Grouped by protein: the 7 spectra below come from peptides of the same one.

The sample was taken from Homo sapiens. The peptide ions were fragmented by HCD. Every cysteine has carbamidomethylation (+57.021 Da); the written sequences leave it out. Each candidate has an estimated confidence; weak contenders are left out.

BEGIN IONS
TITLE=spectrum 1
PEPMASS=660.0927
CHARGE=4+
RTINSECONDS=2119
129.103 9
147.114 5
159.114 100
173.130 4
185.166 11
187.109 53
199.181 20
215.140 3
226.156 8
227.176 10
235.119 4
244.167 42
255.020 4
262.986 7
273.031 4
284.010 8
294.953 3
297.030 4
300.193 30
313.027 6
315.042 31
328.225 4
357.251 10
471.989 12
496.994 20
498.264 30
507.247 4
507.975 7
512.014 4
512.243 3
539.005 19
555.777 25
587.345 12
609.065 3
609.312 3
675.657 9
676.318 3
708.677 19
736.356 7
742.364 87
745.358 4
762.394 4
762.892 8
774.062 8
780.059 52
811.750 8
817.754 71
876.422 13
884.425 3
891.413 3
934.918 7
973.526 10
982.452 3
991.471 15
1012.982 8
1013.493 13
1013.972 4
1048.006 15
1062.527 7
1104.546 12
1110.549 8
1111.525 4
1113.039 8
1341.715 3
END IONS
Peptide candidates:
  SVLLTVEEQDRKEPHSSDTELPK, probability 99%
Fragment annotation:
* 147.114 = y1
* 244.167 = y2
* 357.251 = y3
* 587.345 = y5
* 1013.493 = y9
* 507.247 = y9++
* 1110.549 = y10
* 555.777 = y10++
* 762.394 = y13++
* 1012.982 = y17++
* 675.657 = y17+++
* 1062.527 = y18++
* 708.677 = y18+++
* 1113.039 = y19++
* 742.364 = y19+++
* 780.059 = y20+++
* 817.754 = y21+++
* 187.109 = b2
* 300.193 = b3
* 129.103 = y1-H2O
* 226.156 = y2-H2O
* 159.114 = a2
* 199.181 = int LL-CO
* 215.140 = int LT
* 227.176 = int LL
* 235.119 = int PH
* 328.225 = int LLT
* 762.892 = y13++ M+1

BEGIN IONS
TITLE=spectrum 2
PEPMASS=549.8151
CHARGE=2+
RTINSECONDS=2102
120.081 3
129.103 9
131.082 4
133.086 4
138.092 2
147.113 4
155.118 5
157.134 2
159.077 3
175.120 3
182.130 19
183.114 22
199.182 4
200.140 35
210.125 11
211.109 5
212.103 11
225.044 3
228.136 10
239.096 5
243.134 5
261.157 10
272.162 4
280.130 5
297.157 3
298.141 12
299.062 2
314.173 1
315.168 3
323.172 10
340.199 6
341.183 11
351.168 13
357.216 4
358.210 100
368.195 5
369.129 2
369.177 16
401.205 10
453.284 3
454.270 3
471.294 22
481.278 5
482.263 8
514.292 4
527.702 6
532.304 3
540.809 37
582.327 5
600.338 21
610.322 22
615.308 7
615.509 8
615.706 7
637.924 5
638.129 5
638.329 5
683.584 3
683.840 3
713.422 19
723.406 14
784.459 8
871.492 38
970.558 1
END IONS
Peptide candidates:
  QVSALEIPNK, probability 99%
Fragment annotation:
* 147.113 = y1
* 261.157 = y2
* 358.210 = y3
* 471.294 = y4
* 600.338 = y5
* 713.422 = y6
* 357.216 = y6++
* 784.459 = y7
* 871.492 = y8
* 970.558 = y9
* 228.136 = b2
* 315.168 = b3
* 129.103 = y1-H2O
* 340.199 = y3-H2O
* 341.183 = y3-NH3
* 453.284 = y4-H2O
* 454.270 = y4-NH3
* 582.327 = y5-H2O
* 210.125 = b2-H2O
* 211.109 = b2-NH3
* 297.157 = b3-H2O
* 298.141 = b3-NH3
* 368.195 = b4-H2O
* 369.177 = b4-NH3
* 481.278 = b5-H2O
* 482.263 = b5-NH3
* 610.322 = b6-H2O
* 723.406 = b7-H2O
* 200.140 = a2
* 540.809 = precursor-H2O++
* 131.082 = int SA-CO
* 159.077 = int SA
* 212.103 = int PN
* 243.134 = int LE
* 272.162 = int SAL
* 314.173 = int ALE
* 401.205 = int SALE

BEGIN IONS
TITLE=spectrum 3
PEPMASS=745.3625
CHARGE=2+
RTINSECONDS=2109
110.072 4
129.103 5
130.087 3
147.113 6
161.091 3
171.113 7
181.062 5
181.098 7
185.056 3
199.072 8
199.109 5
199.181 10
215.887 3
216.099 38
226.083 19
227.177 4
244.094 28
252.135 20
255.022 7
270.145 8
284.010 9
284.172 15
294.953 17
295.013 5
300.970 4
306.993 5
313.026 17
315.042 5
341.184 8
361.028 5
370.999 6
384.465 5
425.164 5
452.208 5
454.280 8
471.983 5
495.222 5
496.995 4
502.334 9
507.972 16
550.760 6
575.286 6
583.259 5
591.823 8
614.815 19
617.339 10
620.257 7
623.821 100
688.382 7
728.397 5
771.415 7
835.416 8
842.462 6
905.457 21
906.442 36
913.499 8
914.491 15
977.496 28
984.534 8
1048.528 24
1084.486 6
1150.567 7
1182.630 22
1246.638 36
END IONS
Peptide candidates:
  NEPTAAAM(+15.99)AYGLHK, probability 99%
Fragment annotation:
* 147.113 = y1
* 284.172 = y2
* 454.280 = y4
* 617.339 = y5
* 688.382 = y6
* 835.416 = y7
* 906.442 = y8
* 977.496 = y9
* 1048.528 = y10
* 575.286 = y11++
* 1246.638 = y12
* 623.821 = y12++
* 244.094 = b2
* 129.103 = y1-H2O
* 130.087 = y1-NH3
* 771.415 = y7-CH4SO
* 913.499 = y9-CH4SO
* 984.534 = y10-CH4SO
* 1182.630 = y12-CH4SO
* 591.823 = y12-CH4SO++
* 614.815 = y12-H2O++
* 226.083 = b2-H2O
* 425.164 = b4-NH3
* 495.222 = b5-H2O
* 216.099 = a2
* 171.113 = int GL
* 181.098 = int PT-H2O
* 199.109 = int PT
* 252.135 = int PTA-H2O
* 270.145 = int PTA
* 341.184 = int PTAA
* 110.072 = imm(H)

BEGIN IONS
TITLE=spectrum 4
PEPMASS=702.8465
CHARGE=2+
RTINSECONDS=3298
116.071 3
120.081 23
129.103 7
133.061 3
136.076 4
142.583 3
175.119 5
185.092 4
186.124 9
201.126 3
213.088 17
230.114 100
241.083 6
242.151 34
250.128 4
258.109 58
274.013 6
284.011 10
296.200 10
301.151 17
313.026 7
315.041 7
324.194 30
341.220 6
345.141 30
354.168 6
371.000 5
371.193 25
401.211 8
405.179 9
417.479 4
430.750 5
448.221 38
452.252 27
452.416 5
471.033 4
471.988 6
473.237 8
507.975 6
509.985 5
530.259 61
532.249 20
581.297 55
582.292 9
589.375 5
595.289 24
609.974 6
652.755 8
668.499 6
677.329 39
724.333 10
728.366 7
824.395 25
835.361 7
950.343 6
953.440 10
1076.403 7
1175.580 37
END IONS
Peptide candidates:
  (-17.03)-QVIQEFFGKDPN, probability 99%
Fragment annotation:
* 133.061 = y1
* 230.114 = y2
* 345.141 = y3
* 473.237 = y4
* 530.259 = y5
* 677.329 = y6
* 824.395 = y7
* 953.440 = y8
* 324.194 = b3
* 452.252 = b4
* 581.297 = b5
* 728.366 = b6
* 1175.580 = b10
* 213.088 = y2-NH3
* 532.249 = y9-H2O++
* 296.200 = a3
* 186.124 = int GK
* 242.151 = int IQ
* 258.109 = int QE
* 301.151 = int GKD
* 341.220 = int VIQ
* 371.193 = int IQE
* 405.179 = int QEF
* 448.221 = int FGKD
* 120.081 = imm(F)

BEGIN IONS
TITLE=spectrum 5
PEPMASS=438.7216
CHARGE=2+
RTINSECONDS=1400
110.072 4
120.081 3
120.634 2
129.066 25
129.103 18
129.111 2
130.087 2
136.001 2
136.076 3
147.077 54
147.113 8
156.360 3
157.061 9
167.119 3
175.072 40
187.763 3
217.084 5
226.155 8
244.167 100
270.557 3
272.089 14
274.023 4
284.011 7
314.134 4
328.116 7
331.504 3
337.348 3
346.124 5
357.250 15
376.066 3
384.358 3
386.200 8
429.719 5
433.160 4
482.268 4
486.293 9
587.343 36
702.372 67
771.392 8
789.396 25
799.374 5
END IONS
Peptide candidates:
  SSDTELPK, probability 99%
Fragment annotation:
* 147.113 = y1
* 244.167 = y2
* 357.250 = y3
* 486.293 = y4
* 587.343 = y5
* 702.372 = y6
* 789.396 = y7
* 175.072 = b2
* 129.103 = y1-H2O
* 130.087 = y1-NH3
* 226.155 = y2-H2O
* 771.392 = y7-H2O
* 386.200 = y7-H2O++
* 157.061 = b2-H2O
* 272.089 = b3-H2O
* 147.077 = a2
* 429.719 = precursor-H2O++
* 217.084 = int DT
* 328.116 = int DTE-H2O
* 346.124 = int DTE
* 433.160 = int SDTE

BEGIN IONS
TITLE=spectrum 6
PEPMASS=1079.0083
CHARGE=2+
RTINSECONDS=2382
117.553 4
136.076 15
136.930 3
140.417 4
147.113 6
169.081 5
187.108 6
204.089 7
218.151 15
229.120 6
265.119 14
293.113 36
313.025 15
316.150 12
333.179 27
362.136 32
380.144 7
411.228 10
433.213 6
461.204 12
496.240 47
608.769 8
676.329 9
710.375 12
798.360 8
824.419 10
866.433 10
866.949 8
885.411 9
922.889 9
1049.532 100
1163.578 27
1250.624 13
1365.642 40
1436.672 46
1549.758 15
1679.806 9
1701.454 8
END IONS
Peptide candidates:
  YESVELADSNPQNTIYDAK, probability 99%
Fragment annotation:
* 147.113 = y1
* 218.151 = y2
* 333.179 = y3
* 496.240 = y4
* 710.375 = y6
* 824.419 = y7
* 1049.532 = y9
* 1163.578 = y10
* 1250.624 = y11
* 1365.642 = y12
* 1436.672 = y13
* 1549.758 = y14
* 293.113 = b2
* 380.144 = b3
* 316.150 = y3-NH3
* 362.136 = b3-H2O
* 461.204 = b4-H2O
* 265.119 = a2
* 187.108 = int SV
* 229.120 = int VE
* 136.076 = imm(Y)

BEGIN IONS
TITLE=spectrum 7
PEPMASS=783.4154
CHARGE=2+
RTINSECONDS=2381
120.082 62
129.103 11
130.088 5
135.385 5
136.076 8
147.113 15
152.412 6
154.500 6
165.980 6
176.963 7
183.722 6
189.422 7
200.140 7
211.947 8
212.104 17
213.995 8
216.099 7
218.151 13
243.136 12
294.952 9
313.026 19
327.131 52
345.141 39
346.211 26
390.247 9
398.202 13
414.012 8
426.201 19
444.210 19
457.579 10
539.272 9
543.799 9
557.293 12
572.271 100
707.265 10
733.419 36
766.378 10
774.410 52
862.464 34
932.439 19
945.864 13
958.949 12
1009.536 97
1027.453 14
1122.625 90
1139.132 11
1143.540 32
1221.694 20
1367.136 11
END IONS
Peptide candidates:
  ESQVLFETEISRK, probability 99%
Fragment annotation:
* 147.113 = y1
* 390.247 = y3
* 733.419 = y6
* 862.464 = y7
* 1009.536 = y8
* 1122.625 = y9
* 1221.694 = y10
* 345.141 = b3
* 444.210 = b4
* 557.293 = b5
* 129.103 = y1-H2O
* 130.088 = y1-NH3
* 327.131 = b3-H2O
* 426.201 = b4-H2O
* 774.410 = precursor-H2O++
* 216.099 = int SQ
* 243.136 = int EI
* 120.082 = imm(F)

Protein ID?
Heat shock 70 kDa protein 13 (HSPA13, P48723).

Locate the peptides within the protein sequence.
YESVELADSNPQNTIYDAK (82-100), NEPTAAAMAYGLHK (202-215), SVLLTVEEQDRKEPHSSDTELPK (308-330), SSDTELPK (323-330), ESQVLFETEISRK (356-368), QVIQEFFGKDPN (416-427), QVSALEIPNK (454-463).

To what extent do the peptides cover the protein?
Of the 471 residues in the protein, the peptides cover 91, or 19%.